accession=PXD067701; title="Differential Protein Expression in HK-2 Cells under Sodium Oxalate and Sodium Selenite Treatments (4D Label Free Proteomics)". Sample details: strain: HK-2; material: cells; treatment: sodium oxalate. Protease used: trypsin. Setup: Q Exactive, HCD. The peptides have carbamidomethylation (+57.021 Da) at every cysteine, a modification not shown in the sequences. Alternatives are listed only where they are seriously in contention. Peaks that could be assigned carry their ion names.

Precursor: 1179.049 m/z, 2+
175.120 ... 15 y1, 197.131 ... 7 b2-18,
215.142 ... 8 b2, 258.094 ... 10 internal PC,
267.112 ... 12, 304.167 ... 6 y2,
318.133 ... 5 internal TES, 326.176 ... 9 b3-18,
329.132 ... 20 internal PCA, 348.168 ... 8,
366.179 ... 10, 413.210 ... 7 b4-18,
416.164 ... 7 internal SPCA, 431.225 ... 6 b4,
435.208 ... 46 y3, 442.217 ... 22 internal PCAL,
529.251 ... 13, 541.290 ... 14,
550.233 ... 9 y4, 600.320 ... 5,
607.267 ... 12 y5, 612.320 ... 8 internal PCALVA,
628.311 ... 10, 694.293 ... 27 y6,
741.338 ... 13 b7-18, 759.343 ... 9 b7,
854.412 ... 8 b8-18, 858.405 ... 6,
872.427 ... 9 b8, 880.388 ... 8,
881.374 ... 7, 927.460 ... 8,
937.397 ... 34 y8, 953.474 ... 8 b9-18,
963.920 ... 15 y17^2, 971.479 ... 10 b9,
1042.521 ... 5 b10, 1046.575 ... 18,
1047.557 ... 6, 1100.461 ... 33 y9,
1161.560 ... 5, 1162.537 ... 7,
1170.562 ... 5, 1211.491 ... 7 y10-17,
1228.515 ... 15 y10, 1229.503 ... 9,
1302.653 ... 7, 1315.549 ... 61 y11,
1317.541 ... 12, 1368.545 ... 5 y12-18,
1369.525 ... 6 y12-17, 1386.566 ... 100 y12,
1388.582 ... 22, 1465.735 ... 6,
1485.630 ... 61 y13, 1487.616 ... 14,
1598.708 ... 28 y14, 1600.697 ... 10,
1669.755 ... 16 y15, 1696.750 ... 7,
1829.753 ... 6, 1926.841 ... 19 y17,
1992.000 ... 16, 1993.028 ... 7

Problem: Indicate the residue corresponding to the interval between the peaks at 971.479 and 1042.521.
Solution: Observed difference: 71.042. Matching residue: alanine (A). Residue mass: 71.037.

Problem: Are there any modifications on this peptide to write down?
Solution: The answer is yes: deamidation on N18.

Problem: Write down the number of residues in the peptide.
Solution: Residues: 21.

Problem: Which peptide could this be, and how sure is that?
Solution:
- LTESPCALVASQYGWSGN(+0.98)MER [0.99]